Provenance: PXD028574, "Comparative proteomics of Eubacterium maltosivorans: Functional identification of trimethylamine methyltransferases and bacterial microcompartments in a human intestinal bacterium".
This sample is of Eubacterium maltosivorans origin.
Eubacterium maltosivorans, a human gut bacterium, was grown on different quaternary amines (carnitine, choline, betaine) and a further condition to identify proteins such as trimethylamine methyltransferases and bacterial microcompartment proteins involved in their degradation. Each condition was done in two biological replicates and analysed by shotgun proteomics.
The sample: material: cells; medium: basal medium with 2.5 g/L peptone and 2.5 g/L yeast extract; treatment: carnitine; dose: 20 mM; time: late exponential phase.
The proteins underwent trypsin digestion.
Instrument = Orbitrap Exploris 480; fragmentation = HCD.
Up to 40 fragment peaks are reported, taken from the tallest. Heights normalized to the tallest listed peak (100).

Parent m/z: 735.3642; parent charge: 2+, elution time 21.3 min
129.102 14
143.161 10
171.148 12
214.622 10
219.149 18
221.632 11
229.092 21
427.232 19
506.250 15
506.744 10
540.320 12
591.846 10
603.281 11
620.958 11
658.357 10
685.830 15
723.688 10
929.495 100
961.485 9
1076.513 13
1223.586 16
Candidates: {"VFFDEETVEKAR": 0.90}
PTMs: none
Monoisotopic mass: 1468.7198 Da
Precursor mass error: -4.1 ppm
Intensity explained: 20%
Source protein: Trimethylamine methyltransferase (CPZ25_014370, A0A4P9CC87)
Position in protein: 52-63
Organism: Eubacterium maltosivorans
Neutral mass: 1468.714 Da
Identified fragments: a2 (219.15), y11++ (685.83), y8 (961.49), y9 (1076.51), y10 (1223.59)